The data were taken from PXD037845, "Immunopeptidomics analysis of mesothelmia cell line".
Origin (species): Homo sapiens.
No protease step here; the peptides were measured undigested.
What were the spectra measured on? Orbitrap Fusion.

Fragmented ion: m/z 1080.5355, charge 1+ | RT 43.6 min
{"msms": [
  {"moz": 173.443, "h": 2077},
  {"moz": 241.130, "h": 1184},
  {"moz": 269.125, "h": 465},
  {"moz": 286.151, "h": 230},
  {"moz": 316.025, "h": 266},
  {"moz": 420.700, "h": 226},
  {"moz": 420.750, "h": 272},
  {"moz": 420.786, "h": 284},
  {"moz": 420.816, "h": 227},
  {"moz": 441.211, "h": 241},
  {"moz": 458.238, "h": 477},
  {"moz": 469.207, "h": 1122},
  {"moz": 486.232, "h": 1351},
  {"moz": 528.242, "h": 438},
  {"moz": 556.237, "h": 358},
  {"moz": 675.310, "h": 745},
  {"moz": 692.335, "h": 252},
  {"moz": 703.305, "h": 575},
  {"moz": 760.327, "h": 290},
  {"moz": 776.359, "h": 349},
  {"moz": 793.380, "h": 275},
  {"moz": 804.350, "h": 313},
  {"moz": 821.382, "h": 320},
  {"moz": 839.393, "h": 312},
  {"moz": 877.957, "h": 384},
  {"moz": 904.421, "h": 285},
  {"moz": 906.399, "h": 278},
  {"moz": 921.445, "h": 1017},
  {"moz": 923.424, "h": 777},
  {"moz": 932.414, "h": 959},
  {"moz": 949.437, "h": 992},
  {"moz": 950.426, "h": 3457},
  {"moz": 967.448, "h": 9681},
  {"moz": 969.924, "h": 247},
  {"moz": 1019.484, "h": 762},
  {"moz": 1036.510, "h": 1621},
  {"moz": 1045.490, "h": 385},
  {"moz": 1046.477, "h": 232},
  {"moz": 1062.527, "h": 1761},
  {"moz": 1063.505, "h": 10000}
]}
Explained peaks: 286.151 b2+ +RE; 486.232 b4+ +AE; 821.382 b7+ +SFT; 949.437 b8+ +Q; 469.207 b4-NH3+; 556.237 b5-NH3+; 703.305 b6-NH3+; 804.350 b7-NH3+; 932.414 b8-NH3+; 458.238 a4+; 793.380 a7+; 921.445 a8+; 1062.527 p-H2O+; 1063.505 p-NH3+
Interpretation: REAESFTQL, 0.95
Modifications: none | Theoretical neutral mass: 1079.5247 Da | Precursor error: +3.2 ppm | Intensity explained: 43% | Cleavages seen: 4 of 8 | Protein: Nucleolus and neural progenitor protein (NEPRO, Q6NW34) | Protein positions: 362-370 | Order taken from the database: R1-E2, A3-E4, S5-T7